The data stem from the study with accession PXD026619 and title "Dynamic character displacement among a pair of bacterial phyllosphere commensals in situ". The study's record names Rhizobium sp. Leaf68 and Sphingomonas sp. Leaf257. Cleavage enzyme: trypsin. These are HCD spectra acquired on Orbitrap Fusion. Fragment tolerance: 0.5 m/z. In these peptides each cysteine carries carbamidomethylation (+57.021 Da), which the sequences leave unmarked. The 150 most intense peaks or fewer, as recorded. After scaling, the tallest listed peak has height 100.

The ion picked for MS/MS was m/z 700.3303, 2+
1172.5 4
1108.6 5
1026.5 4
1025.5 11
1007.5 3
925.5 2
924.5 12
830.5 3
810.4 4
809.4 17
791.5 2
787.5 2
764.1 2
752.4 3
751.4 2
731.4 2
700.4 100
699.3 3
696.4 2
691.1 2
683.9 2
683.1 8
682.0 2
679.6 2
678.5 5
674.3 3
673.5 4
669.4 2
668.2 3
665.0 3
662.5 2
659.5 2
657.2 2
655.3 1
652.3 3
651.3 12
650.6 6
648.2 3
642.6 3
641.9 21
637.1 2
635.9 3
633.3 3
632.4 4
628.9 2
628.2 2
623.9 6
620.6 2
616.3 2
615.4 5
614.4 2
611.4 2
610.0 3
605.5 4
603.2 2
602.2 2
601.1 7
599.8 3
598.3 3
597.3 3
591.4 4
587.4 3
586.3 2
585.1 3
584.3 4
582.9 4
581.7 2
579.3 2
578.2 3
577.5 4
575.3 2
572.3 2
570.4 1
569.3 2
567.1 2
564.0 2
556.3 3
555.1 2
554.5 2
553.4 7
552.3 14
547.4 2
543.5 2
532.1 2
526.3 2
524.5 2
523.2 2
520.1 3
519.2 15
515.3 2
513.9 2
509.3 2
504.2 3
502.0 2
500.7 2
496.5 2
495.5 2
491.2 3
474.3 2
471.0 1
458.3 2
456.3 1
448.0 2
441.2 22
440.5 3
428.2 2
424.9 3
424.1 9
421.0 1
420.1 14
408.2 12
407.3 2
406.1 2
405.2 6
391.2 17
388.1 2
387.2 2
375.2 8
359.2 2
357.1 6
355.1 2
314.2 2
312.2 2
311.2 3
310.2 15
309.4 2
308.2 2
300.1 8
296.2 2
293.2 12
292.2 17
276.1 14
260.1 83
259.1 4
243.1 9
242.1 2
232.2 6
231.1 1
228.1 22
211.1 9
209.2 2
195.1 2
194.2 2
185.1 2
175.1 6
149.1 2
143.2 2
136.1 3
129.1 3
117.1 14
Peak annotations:
* 175.1 = y1 +R
* 276.1 = y2 +T
* 405.2 = y3 +E
* 552.3 = y4 +F
* 651.3 = y5 +V
* 752.4 = y6 +T
* 809.4 = y7 +G
* 924.5 = y8 +D
* 1025.5 = y9 +T
* 1172.5 = y10 +M[+15.9949]
* 228.1 = b2 +VQ
* 375.2 = b3 +M[+15.9949]
* 259.1 = y2-17
* 387.2 = y3-18
* 1007.5 = y9-18
* 641.9 = y11-18^2+
* 211.1 = b2-17
* 357.1 = b3-18
* 458.3 = b4-18
* 830.5 = b8-18
* 406.1 = y3 isotope
* 553.4 = y4 isotope
* 652.3 = y5 isotope
* 810.4 = y7 isotope
* 925.5 = y8 isotope
* 1026.5 = y9 isotope
Matches:
#1 VQM[+15.9949]TDGTVFETR [99%]
Modified residues: oxidation on M3; Matched intensity: 24%; Bonds covered: 10 of 11